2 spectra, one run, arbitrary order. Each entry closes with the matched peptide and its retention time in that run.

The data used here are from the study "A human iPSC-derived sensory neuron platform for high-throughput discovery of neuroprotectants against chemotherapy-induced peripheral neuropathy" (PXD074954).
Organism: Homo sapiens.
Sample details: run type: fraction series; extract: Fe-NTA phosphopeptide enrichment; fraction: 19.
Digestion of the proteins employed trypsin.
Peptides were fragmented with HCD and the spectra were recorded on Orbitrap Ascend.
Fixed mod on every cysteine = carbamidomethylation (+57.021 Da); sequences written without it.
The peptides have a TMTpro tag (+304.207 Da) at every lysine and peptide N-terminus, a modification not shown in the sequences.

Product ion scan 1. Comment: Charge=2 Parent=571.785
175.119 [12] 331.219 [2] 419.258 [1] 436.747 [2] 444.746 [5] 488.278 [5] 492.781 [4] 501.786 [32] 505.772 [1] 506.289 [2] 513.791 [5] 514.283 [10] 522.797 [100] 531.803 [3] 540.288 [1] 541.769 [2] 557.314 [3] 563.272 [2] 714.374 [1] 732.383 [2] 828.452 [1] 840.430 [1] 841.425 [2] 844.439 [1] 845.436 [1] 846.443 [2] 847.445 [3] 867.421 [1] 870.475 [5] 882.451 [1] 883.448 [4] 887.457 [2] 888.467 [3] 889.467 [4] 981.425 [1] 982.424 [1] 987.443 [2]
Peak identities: 175.119: y1+; 331.219: y2+; 419.258: b2+; 488.278: b3-H3PO4+; 522.797: precursor-H3PO4++; 540.288: y4-NH3+; 557.314: y4+; 563.272: precursor-NH3++; 714.374: b5-H3PO4+; 870.475: b6-H3PO4+
Leading candidate: GGS(ph)PERR, probability 98%
Elution time: 16.5 minutes

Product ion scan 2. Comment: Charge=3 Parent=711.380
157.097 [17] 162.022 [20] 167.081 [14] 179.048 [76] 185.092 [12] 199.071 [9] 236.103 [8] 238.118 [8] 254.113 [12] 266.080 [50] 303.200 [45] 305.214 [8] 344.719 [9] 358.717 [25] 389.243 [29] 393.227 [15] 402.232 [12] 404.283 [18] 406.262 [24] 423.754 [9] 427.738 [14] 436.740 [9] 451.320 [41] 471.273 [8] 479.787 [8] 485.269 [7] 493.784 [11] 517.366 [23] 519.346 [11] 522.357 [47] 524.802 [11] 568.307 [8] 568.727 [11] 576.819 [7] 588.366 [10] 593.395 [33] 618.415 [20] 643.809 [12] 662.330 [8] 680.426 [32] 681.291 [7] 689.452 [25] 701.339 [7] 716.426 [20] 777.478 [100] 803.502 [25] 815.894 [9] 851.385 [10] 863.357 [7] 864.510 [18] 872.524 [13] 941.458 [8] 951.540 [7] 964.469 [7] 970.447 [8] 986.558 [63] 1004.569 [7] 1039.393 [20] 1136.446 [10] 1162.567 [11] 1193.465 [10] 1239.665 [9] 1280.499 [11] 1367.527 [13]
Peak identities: 157.097: int(PS-CO); 167.081: int(PS-H2O); 185.092: int(PS); 305.214: intact tag; 389.243: y5++; 404.283: b1+; 423.754: y6-H2O++; 451.320: y1+; 517.366: b2+; 522.357: y2+; 524.802: y8++; 593.395: y3+; 618.415: b3+; 680.426: y4+; 689.452: b4+; 777.478: y5+; 803.502: b5+; 864.510: y6+; 872.524: b6-H3PO4+; 951.540: y7+; 986.558: b7-H3PO4+
Leading candidate: VLTANS(ph)NPSSPSAAK, probability 99%
Elution time: 42.9 minutes